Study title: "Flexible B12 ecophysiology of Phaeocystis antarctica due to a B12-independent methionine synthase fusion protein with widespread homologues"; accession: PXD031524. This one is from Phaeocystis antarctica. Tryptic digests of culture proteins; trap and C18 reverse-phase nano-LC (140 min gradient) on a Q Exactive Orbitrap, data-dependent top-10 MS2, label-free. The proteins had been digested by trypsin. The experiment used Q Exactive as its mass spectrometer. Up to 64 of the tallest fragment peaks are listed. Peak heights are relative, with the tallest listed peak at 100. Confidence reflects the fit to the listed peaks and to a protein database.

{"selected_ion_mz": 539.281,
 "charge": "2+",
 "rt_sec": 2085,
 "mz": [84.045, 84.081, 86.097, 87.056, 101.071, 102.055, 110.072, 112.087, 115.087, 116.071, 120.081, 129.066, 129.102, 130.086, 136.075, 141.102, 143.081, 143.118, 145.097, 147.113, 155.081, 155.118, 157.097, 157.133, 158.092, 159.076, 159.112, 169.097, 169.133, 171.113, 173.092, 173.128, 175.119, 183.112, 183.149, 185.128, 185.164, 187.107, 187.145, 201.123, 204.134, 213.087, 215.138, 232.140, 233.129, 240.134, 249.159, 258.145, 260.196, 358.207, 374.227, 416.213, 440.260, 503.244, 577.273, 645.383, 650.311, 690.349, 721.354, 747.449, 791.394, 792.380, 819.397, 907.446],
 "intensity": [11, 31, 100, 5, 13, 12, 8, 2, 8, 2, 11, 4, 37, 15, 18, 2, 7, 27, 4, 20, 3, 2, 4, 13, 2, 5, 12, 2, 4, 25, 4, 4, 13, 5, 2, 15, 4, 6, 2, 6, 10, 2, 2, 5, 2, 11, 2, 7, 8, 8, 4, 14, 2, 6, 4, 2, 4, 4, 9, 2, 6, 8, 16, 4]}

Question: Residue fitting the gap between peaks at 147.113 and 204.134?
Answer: The two peaks differ by 57.021; this matches glycine (G), residue mass 57.021.

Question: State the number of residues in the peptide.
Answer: Peptide length = 11 residues.

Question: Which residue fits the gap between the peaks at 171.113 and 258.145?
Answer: The step is 87.032; serine (S) has residue mass 87.032 and matches it.

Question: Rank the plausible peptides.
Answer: VASVAFSPDGK
Confidence in the match: very strong

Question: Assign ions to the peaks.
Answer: 84.081 immonium K-17 | 120.081 immonium F | 129.102 y1-18 | 130.086 y1-17 | 143.118 a2 | 147.113 y1 | 171.113 b2 | 187.107 y2-17 | 204.134 y2 | 240.134 b3-18 | 258.145 b3 | 416.213 y4 | 503.244 y5 | 650.311 y6 | 721.354 y7 | 907.446 y9